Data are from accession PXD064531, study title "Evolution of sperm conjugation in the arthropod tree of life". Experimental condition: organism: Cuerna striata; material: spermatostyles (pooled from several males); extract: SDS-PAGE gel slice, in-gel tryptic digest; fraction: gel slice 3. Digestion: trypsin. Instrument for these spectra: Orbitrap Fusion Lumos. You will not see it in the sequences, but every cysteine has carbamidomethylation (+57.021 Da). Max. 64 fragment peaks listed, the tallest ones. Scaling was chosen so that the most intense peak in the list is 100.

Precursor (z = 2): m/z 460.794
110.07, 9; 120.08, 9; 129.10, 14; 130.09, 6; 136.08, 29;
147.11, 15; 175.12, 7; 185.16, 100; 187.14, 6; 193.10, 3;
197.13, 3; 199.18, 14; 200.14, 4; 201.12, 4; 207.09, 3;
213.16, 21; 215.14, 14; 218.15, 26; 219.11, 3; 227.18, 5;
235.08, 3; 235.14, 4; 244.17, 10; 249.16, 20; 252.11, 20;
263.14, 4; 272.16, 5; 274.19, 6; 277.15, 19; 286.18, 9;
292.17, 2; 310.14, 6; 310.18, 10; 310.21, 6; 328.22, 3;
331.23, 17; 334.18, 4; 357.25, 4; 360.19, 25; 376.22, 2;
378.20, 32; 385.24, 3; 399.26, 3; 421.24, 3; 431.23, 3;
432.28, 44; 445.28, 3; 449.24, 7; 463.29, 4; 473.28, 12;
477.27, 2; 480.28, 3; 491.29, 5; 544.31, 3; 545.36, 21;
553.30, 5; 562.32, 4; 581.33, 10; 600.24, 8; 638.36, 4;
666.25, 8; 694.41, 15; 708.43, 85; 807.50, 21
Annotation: y1 +K 147.11 | y2 +A 218.15 | y3 +L 331.23 | y4 +T 432.28 | y5 +I 545.36 | y6 +Y 708.43 | y7 +V 807.50 | b2 +LV 213.16 | b3 +Y 376.22 | y1-H2O 129.10 | y1-NH3 130.09 | y2-H2O 200.14 | y2-NH3 201.12 | a2 185.16 | internal-IT-CO 187.14 | internal-IT-H2O 197.13 | internal-IT 215.14 | internal-VY-CO 235.14 | internal-YI-CO 249.16 | internal-VY 263.14 | internal-YI 277.15 | internal-TLA 286.18 | internal-ITL-H2O 310.21 | internal-ITL 328.22 | internal-YIT-H2O 360.19 | internal-YIT 378.20 | internal-ITLA 399.26 | internal-VYIT 477.27 | internal-YITL 491.29 | immonium Y 136.08
Possible sequences:
1) LVYITLAK [99%]
Mods: none
Formula: C45H77N9O11
Bonds covered: 7 of 7
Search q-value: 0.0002
Neutral mass: 919.573 Da
Order not fixed by the main ion series: none